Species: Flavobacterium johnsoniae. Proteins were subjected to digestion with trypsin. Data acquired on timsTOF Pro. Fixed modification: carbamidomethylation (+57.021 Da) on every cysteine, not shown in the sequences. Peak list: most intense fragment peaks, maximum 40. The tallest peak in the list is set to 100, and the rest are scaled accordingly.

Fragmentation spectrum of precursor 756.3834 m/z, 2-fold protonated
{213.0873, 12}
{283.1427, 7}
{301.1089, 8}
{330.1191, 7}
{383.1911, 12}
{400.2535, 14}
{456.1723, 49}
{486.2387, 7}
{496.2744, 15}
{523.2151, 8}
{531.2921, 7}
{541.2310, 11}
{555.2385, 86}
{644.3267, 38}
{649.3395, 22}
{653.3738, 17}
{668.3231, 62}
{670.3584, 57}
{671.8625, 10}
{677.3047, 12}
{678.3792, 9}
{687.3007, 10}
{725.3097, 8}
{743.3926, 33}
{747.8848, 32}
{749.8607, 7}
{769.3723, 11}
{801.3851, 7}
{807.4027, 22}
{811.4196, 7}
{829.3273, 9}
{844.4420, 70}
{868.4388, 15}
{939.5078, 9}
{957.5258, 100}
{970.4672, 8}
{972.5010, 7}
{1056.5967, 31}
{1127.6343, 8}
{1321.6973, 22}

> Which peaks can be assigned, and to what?
400.2535: y4; 644.3267: y6 +DE; 743.3926: y7 +V; 844.4420: y8 +T; 957.5258: y9 +L; 1056.5967: y10 +V; 1127.6343: y11 +A; 670.3584: y13(2+) +PD; 456.1723: b5; 555.2385: b6 +V; 668.3231: b7 +L; 769.3723: b8 +T; 868.4388: b9 +V; 939.5078: y9-18; 1321.6973: y13-18; 213.0873: int. DP; 383.1911: int. PDAV; 496.2744: int. PDAVL

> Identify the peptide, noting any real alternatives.
GDPDAVLTVDEPVGK
Est. probability: 99%

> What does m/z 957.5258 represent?
The peak at m/z 957.5258 is assigned to y9, which represents the last 9 residues (LTVDEPVGK), charge 1+.

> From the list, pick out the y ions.
y4, y6, y7, y8, y9, y10, y11 and y13.

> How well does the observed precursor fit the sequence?
Theoretical m/z 756.3830; mass error +0.5 ppm.

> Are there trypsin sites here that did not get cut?
None present.